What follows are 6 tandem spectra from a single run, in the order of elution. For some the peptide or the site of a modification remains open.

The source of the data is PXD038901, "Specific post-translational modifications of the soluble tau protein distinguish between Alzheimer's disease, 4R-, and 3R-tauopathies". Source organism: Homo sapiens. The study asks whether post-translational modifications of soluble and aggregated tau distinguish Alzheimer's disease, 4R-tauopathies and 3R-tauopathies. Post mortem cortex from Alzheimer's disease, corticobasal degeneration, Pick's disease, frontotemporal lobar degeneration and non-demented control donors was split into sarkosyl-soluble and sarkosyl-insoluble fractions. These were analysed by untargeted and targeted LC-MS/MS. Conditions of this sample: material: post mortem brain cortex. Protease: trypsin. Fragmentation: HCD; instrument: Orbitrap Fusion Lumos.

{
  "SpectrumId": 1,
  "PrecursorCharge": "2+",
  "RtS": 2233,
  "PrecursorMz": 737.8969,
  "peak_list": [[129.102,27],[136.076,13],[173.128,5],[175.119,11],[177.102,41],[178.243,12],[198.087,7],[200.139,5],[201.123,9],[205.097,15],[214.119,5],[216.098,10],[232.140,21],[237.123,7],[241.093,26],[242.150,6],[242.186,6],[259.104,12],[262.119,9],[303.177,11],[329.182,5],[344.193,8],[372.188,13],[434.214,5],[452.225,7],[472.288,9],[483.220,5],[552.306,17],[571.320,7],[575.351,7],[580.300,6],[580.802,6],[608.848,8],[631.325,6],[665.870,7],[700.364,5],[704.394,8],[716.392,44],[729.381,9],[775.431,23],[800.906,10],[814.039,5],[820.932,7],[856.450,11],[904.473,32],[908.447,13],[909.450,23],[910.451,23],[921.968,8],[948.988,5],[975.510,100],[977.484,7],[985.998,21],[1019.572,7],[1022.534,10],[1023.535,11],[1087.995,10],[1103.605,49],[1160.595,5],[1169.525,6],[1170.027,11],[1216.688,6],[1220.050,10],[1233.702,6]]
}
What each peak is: 175.119 is y1 | 575.351 is y5 | 704.394 is y6 | 775.431 is y7 | 904.473 is y8 | 975.510 is y9 | 1103.605 is y10 | 552.306 is y10++ | 1216.688 is y11 | 608.848 is y11++ | 665.870 is y12++ | 259.104 is b2 | 372.188 is b3 | 571.320 is b5 | 700.364 is b6 | 241.093 is b2-H2O | 344.193 is a3 | 729.381 is prec-NH3++ | 200.139 is KA internal | 242.186 is LK internal | 329.182 is KAE internal
Best candidate: (+43.01)-TNLKAEAETLVSR
ID confidence: high, 85%
Competing matches: another sequence or form, very low, 15%
Calculated mass: 1473.7787 Da
Cleavages seen: 9 of 12
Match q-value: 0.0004
Protein: Choline dehydrogenase, mitochondrial (CHDH, Q8NE62)
Location: 252-264
Organism: Homo sapiens

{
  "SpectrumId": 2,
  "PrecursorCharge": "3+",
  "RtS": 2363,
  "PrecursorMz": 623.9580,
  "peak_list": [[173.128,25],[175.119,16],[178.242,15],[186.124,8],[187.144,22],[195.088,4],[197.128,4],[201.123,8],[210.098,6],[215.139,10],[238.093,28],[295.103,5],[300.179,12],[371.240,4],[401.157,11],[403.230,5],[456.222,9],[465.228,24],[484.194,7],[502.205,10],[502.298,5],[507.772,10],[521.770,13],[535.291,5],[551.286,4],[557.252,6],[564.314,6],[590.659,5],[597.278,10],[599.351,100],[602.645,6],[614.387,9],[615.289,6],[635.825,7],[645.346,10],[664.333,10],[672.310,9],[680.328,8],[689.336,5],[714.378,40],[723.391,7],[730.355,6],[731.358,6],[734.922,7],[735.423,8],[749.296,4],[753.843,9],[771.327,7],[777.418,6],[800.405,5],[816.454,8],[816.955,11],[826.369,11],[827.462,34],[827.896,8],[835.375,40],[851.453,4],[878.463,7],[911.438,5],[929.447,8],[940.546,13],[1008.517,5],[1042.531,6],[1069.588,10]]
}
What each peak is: 187.144 is y3++ | 878.463 is y7 | 753.843 is y12++ | 835.375 is y13++ | 557.252 is y13+++ | 201.123 is b2 | 749.296 is b12++ | 826.369 is y13-H2O++ | 173.128 is a2
Best candidate: SIYGEKFEDENFILK + a calcium ion in place of two protons (+37.947 Da) (site open)
ID confidence: low, 40%
Competing matches: another sequence or form, low, 60%

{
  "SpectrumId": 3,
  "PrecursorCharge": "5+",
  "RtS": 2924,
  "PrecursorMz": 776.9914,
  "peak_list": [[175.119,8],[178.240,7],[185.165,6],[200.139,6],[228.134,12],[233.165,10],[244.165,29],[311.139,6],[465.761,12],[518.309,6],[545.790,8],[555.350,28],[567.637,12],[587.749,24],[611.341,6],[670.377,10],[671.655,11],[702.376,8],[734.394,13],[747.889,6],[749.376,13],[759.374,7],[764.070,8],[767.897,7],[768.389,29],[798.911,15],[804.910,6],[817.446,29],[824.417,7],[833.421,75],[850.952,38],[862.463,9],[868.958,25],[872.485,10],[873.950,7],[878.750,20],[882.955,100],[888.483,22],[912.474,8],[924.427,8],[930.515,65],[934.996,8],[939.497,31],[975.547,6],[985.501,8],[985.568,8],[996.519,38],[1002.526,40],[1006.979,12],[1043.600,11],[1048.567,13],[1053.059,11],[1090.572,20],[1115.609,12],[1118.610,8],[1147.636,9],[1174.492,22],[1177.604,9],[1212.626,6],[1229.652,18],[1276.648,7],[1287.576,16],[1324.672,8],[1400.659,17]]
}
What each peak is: 175.119 is y1 | 862.463 is y8 | 975.547 is y9 | 850.952 is y16++ | 567.637 is y16+++ | 934.996 is y18++ | 878.750 is y25+++ | 872.485 is b9 | 985.568 is b10 | 1006.979 is b19++ | 1090.572 is y21-H2O++
Best candidate: KGSITSVQAIYVPADDLTDPAPATTFAHLDATTVLSR and a calcium ion in place of two protons (+37.947 Da), position not fixed by the fragments
ID confidence: low, 40%
Competing matches: another sequence or form, low, 60%

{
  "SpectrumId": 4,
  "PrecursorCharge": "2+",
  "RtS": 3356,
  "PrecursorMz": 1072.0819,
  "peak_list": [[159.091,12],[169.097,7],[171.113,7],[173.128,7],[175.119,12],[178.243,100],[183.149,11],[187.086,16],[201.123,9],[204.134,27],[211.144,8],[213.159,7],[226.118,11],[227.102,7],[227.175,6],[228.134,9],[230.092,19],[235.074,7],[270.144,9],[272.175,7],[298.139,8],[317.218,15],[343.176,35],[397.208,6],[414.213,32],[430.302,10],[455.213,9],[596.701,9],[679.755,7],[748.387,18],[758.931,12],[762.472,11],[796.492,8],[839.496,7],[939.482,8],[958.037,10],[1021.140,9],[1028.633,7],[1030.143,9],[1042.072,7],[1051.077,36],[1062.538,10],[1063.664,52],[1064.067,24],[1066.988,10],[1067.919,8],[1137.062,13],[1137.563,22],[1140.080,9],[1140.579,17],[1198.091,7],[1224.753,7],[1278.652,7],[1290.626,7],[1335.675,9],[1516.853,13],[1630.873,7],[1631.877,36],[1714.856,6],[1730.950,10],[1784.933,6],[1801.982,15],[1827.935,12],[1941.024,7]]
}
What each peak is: 204.134 is y2 | 317.218 is y3 | 430.302 is y4 | 1630.873 is y14 | 230.092 is b1 | 343.176 is b2 | 414.213 is b3 | 159.091 is W immonium
Best candidate: (+43.01)-WLAVDYENVRPDIVLLGK
ID confidence: low, 40%
Competing matches: another sequence or form, low, 60%

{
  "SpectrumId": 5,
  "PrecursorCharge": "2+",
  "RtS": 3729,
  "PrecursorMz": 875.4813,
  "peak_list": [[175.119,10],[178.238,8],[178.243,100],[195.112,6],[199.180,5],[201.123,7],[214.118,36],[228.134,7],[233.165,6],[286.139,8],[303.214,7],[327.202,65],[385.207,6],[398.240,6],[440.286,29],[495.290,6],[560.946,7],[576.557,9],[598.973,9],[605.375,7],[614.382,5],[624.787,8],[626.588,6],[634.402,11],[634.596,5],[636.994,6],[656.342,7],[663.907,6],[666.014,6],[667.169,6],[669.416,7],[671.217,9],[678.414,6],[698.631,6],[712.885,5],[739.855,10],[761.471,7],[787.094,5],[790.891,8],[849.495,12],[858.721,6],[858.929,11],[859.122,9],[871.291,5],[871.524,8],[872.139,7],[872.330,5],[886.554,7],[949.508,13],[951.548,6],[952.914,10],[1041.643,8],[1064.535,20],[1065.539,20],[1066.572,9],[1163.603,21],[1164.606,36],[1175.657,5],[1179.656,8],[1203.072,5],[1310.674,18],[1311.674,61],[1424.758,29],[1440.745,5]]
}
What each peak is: 303.214 is y2 | 634.402 is y5 | 949.508 is y8 | 1064.535 is y9 | 1163.603 is y10 | 1310.674 is y11 | 214.118 is b2 | 327.202 is b3 | 440.286 is b4 | 1065.539 is y9 13C
Best candidate: (+43.01)-GLLLFVDEADAFLRK
ID confidence: moderate, 80%
Competing matches: another sequence or form, very low, 20%

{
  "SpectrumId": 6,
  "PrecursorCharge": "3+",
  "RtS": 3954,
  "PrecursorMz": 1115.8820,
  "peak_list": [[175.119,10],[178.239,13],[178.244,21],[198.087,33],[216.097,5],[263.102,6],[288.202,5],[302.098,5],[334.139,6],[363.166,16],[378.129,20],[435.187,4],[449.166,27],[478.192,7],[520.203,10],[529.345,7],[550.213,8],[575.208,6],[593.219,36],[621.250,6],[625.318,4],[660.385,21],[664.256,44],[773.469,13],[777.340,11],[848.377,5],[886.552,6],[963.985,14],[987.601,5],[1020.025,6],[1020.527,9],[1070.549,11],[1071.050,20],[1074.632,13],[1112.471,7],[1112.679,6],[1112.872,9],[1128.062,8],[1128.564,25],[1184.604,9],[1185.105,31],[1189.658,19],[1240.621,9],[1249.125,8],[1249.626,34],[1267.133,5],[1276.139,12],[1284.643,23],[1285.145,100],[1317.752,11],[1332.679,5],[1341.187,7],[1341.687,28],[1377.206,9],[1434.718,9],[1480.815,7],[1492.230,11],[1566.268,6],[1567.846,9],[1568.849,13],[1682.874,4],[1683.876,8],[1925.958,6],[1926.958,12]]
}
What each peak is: 175.119 is y1 | 288.202 is y2 | 529.345 is y4 | 660.385 is y5 | 773.469 is y6 | 886.552 is y7 | 987.601 is y8 | 1074.632 is y9 | 1189.658 is y10 | 1317.752 is y11 | 1480.815 is y12 | 1567.846 is y13 | 1434.718 is y25++ | 1492.230 is y26++ | 216.097 is b2 | 363.166 is b3 | 478.192 is b4 | 198.087 is b2-H2O | 334.139 is AFD internal | 1568.849 is y13 13C
Best candidate: (+43.01)-TAFDEAIAELDTLSEESYKDSTLIMQLLR
ID confidence: high, 90%
Calculated mass: 3344.6334 Da
Cleavages seen: 15 of 28
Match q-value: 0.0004
Protein: 14-3-3 protein zeta/delta (YWHAZ, P63104)
Location: 194-222
Organism: Homo sapiens